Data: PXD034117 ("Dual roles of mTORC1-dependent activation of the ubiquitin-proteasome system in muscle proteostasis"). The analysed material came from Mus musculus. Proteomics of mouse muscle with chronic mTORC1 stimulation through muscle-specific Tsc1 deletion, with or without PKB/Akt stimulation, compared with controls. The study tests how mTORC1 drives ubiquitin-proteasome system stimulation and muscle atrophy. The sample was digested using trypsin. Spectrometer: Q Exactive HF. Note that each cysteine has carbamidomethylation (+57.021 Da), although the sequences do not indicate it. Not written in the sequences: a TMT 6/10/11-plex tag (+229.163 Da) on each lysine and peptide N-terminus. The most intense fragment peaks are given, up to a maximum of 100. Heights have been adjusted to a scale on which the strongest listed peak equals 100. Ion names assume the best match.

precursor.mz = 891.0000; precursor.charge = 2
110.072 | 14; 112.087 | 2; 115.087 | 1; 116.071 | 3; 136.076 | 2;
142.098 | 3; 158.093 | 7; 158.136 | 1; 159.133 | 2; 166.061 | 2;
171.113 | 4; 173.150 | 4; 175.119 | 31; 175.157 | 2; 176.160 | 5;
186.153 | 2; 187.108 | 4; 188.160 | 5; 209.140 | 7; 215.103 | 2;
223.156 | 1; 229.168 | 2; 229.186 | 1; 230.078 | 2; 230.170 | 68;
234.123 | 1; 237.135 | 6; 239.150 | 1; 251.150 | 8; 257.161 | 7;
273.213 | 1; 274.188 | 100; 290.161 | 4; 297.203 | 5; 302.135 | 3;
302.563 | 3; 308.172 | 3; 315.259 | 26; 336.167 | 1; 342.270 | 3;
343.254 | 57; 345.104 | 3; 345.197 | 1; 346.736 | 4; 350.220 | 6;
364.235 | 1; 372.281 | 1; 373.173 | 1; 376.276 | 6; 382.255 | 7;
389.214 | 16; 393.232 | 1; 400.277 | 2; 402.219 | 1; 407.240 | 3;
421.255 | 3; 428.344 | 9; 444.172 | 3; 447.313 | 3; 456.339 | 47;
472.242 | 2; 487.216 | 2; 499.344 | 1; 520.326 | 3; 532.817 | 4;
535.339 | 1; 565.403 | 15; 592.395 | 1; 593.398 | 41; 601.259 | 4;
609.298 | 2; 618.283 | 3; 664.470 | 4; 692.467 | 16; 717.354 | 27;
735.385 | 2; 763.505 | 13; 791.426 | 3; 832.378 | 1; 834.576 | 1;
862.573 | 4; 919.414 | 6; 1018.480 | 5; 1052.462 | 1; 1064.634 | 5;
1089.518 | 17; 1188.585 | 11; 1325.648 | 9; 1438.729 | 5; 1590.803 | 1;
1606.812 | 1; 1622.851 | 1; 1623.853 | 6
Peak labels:
m/z 110.072: imm H
m/z 112.087: imm R-NH3
m/z 158.093: y1-NH3
m/z 171.113: internal-VA
m/z 175.119: y1
m/z 187.108: internal-VS
m/z 209.140: internal-HV-CO
m/z 215.103: internal-DV
m/z 223.156: internal-LH-CO
m/z 230.078: internal-ND
m/z 230.170: tag ion
m/z 237.135: internal-HV
m/z 251.150: internal-LH
m/z 257.161: y2-NH3
m/z 274.188: y2
m/z 302.135: internal-VSD
m/z 308.172: internal-HVA
m/z 315.259: a1
m/z 343.254: b1
m/z 345.104: internal-NDD
m/z 350.220: internal-LHV
m/z 373.173: internal-AVSD
m/z 389.214: y3
m/z 407.240: internal-HVAV
m/z 421.255: internal-LHVA
m/z 428.344: a2
m/z 444.172: internal-DVND
m/z 456.339: b2
m/z 487.216: y4-NH3
m/z 532.817: b8++
m/z 565.403: a3
m/z 593.398: b3
m/z 601.259: y5-NH3
m/z 618.283: y5
m/z 664.470: a4
m/z 692.467: b4
m/z 717.354: y6
m/z 763.505: b5
m/z 832.378: y7
m/z 834.576: a6
m/z 862.573: b6
m/z 919.414: y8
m/z 1018.480: y9
m/z 1064.634: b8
m/z 1089.518: y10
m/z 1188.585: y11
m/z 1325.648: y12
m/z 1438.729: y13
Sequence: LLHVAVSDVNDDVR (90%)
Precursor mass error: +9.7 ppm
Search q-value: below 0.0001
Source protein: 26S proteasome non-ATPase regulatory subunit 1 (Psmd1, Q3TXS7)
Location: 602-615
Species: Mus musculus
Neutral mass: 1779.985 Da
Residues the ladder does not order: N10-D11